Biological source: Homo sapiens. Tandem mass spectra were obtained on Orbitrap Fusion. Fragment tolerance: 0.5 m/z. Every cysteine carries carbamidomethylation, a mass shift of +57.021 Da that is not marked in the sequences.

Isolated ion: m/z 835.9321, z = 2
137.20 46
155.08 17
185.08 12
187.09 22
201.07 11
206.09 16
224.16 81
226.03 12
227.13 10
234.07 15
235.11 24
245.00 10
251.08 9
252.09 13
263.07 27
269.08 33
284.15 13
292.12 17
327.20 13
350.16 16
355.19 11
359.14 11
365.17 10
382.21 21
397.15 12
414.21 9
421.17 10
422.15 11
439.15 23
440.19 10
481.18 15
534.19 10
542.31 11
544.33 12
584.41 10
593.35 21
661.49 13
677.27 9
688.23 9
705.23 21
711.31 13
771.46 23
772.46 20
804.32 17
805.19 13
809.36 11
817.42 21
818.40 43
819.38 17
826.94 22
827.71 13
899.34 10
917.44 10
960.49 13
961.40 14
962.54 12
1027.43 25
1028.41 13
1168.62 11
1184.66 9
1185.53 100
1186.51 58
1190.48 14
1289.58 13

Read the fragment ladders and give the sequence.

The precursor m/z of 835.9321 at charge 2+ translates to a neutral mass of 1669.850 Da.

y ions: C-terminus first, starting mass water plus a proton (19.018):
y 155.08: +136.06 = residues left unassigned
y 269.08: +114.00 = N
y 382.21: +113.13 = L/I
y 960.49: +578.28 = residues left unassigned
y 1185.53: +225.04 = perhaps K/Q + P (order unknown)
Subtracting the last y ion from MH+: 485.33 = residues left unassigned

The b-ion series, read from the N-terminus, with a start of 1.007 (one proton):
b2 263.07: +262.06 = perhaps D + F, or D + M(+15.99), or M + M, or V + Y (order unknown)
b3 350.16: +87.09 = S
b 711.31: +361.15 = residues left unassigned
b 899.34: +188.03 = perhaps G + M, or S + T (order unknown)
b 1027.43: +128.09 = perhaps K/Q, or A + G (order unknown)
b 1190.48: +163.05 = Y
b 1289.58: +99.10 = V
Delta mass, final b ion to full peptide (MH+ minus water): 363.27 = residues left unassigned

Between the cleavages of b 350.16 and y 1185.53, by the precursor mass: 136.17 = residues left unassigned

These singly charged ions give only part of the sequence: [262.06]S[136.17][225.04][188.03][128.09]YVLN[136.06]. L = Leu or Ile.

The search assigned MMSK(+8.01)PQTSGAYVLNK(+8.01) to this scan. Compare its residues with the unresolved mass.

262.06: MM, 262.081 by calculation
136.17: K(+8.01), 136.109 by calculation
225.04: PQ, 225.111 by calculation
188.03: TS, 188.080 by calculation
128.09: GA, 128.059 by calculation
136.06: K(+8.01), 136.109 by calculation
Its calculated mass is 1669.850 Da, and the precursor gives 1669.850.

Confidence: almost certain, 99%
Peak labels: 1185.53 (y_11) | 1186.51 (y_11 M+1) | 137.20 (y_1-H2O) | 269.08 (y_2) | 263.07 (b_2) | 1027.43 (b_10) | 235.11 (a_2) | 826.94 (p-H2O 2+) | 382.21 (y_3) | 593.35 (y_11 2+) | 155.08 (y_1) | 350.16 (b_3) | 481.18 (y_4 or y_9 2+) | 1190.48 (b_11) | 1028.41 (b_10 M+1) | 252.09 (y_2-NH3) | 711.31 (b_6) | 661.49 (y_12 2+) | 1289.58 (b_12) | 960.49 (y_9) | 245.00 (b_2-H2O) | 899.34 (b_8) | 365.17 (y_3-NH3) | 251.08 (y_2-H2O)